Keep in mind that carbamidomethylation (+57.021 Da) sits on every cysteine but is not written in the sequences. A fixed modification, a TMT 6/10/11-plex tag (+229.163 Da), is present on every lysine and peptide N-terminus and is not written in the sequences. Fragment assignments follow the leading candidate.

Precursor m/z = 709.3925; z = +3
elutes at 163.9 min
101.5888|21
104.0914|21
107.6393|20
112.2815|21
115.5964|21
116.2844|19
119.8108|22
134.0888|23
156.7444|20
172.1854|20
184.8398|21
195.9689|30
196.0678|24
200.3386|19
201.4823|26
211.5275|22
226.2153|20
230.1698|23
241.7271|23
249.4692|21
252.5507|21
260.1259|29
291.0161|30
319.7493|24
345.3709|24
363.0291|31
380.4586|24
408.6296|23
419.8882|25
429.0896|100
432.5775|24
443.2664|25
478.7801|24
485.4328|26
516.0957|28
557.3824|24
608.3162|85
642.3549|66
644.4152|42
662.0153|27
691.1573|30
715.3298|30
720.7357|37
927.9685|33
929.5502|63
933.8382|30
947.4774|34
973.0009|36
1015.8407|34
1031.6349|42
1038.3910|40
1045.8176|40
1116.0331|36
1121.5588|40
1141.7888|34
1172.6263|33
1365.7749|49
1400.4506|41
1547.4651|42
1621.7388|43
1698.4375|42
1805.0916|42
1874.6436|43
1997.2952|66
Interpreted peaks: 642.3549 = y6, 557.3824 = b3 +LIT, 644.4152 = b4 +S, 929.5502 = b7 +IGD, 230.1698 = intact tag
Candidate: LITSIGDIVNNDPVVGDR (60%); anything else (40%)
Observed mass: 2125.156 Da

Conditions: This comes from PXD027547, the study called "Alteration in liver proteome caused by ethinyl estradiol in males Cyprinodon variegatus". The sample is from Cyprinodon variegatus. Conditions of this sample: run type: fraction series; material: liver; sex: male; TMT mix: 5 ethinyl estradiol 100 ng/L pools and 5 solvent control (DMSO) pools; time: 7 days exposure. Digest: trypsin. Data were collected on LTQ Orbitrap Elite.